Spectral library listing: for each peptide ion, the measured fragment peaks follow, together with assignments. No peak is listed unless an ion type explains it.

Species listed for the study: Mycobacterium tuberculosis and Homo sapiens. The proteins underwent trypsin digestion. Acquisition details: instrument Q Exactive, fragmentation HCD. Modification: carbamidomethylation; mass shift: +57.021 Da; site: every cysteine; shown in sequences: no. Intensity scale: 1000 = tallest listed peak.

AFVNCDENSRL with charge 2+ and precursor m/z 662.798
120.080 1000 (imm(F)), 191.117 904 (a_2), 219.112 774 (b_2), 1007.417 753 (y_8), 893.372 365 (y_7),
489.274 319 (y_4), 733.343 317 (y_6), 618.318 310 (y_5), 1106.487 293 (y_9), 471.263 172 (y_4-H2O),
990.389 172 (y_8-NH3), 375.235 86 (y_3)
Confidence: near certain, 99%